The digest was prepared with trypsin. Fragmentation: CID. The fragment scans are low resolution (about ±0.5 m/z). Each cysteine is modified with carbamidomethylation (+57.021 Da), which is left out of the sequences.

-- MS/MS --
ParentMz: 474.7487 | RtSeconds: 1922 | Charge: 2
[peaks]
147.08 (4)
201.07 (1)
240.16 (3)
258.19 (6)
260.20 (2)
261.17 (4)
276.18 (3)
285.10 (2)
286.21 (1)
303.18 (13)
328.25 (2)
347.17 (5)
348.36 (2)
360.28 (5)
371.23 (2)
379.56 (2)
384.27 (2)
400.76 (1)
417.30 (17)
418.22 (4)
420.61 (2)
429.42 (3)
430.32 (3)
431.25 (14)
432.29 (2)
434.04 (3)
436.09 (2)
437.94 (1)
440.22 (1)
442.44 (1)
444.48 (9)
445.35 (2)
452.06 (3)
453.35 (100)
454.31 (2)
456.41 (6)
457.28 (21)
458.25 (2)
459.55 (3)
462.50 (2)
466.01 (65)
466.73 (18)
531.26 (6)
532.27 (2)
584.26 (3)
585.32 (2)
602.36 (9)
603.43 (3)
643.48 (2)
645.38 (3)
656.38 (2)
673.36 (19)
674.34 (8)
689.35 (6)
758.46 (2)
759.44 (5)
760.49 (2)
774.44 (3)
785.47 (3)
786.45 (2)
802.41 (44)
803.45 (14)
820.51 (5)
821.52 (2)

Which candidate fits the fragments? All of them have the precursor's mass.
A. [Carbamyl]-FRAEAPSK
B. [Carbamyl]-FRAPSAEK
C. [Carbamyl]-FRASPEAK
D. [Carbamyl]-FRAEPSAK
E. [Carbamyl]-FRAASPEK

Answer B: [Carbamyl]-FRAPSAEK. Matched ions (b and y): 8 for A, 12 for B, 9 for C, 8 for D and 10 for E.

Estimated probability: 0.85
Fragment assignments:
y1: 147.08
y2: 276.18
b3: 418.22
parent-H2O^2: 466.01
parent-NH3^2: 466.73
y5: 531.26
y5 isotope: 532.27
y6: 602.36
y6 isotope: 603.43
a6: 645.38
b6: 673.36
b6 isotope: 674.34
a7: 774.44
b7: 802.41
b7 isotope: 803.45